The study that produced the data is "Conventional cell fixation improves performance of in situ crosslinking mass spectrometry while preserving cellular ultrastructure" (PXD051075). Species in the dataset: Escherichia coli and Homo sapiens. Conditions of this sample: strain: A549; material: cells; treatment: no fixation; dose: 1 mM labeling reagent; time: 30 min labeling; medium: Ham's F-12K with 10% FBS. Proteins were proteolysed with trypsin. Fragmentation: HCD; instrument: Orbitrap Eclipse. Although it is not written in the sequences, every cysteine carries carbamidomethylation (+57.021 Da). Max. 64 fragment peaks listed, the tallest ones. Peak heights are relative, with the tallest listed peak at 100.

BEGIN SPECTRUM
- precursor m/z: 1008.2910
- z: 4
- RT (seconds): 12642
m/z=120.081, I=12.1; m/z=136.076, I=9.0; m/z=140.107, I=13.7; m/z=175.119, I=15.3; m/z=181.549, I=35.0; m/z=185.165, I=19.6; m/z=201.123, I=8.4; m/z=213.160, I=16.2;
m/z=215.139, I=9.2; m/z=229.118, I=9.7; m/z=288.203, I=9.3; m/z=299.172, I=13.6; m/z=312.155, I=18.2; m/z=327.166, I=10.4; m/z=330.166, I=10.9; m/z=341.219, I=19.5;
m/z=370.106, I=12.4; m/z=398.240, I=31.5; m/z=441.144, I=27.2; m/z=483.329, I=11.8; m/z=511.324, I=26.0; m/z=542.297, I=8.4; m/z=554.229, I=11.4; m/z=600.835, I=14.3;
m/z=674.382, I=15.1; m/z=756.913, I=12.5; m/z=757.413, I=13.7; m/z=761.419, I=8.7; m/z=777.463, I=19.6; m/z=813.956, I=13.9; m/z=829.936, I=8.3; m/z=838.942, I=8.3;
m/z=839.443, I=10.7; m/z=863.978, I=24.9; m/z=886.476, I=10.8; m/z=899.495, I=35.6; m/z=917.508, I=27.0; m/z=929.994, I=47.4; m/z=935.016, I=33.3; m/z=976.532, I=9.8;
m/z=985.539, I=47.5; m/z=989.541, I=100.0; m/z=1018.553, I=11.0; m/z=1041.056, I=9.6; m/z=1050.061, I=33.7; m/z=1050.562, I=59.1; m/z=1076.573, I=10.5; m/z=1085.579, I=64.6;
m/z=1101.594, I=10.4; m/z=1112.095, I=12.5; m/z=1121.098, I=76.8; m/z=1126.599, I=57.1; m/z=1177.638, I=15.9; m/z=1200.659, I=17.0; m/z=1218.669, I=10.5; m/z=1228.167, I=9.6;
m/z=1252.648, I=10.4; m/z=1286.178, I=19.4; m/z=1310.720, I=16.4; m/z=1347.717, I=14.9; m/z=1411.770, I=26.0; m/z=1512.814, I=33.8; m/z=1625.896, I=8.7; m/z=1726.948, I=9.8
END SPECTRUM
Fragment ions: 175.12 = y1 +R, 777.46 = y7, 989.54 = y9 +PD, 1126.60 = y10 +H, 1310.72 = y11 +K(prop), 1411.77 = y12 +T, 1512.81 = y13 +T, 756.91 = y13(2+), 1625.90 = y14 +L, 1726.95 = y15 +T, 863.98 = y15(2+), 899.50 = y16(2+) +A, 935.02 = y17(2+) +A, 985.54 = y18(2+) +T, 1050.06 = y19(2+) +E, 1085.58 = y20(2+) +A, 1121.10 = y21(2+) +A, 1177.64 = y22(2+) +L, 1228.17 = y23(2+) +T, 213.16 = b2 +VI, 341.22 = b3 +Q, 398.24 = b4 +G, 511.32 = b5 +L, 674.38 = b6 +Y, 761.42 = b7 +S, 917.51 = b9 +GV, 1018.55 = b10 +T, 1218.67 = b12 +TV, 1347.72 = b13 +E, 976.53 = y18-18(2+), 1041.06 = y19-18(2+), 1076.57 = y20-18(2+), 1112.10 = y21-18(2+), 1101.59 = b11-18, 1200.66 = b12-18, 185.17 = a2, 483.33 = a5, 201.12 = internal VT, 215.14 = internal TL, 229.12 = internal VE, 299.17 = internal IQG, 312.16 = internal TVE-18, 330.17 = internal TVE, 136.08 = imm(Y), 757.41 = y13(2+)+i, 1050.56 = y19(2+)+i
Match: VIQGLYSGVTTVELDTLAAETAATLTTK(prop)HPDYAILAAR
Confidence in the match: 0.90
Molecular formula: C180H293N45O59
Monoisotopic mass: 4029.1310 Da
Cleavages seen: 27 of 37
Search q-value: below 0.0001
From protein: Ribonucleoside-diphosphate reductase large subunit (RRM1, P23921)
Location: 43-80
Neutral mass: 4029.135 Da
Order not fixed by the main ion series: V1-I2, G8-V9, T11-V12, L14-D15, P30-D31, Y32-A37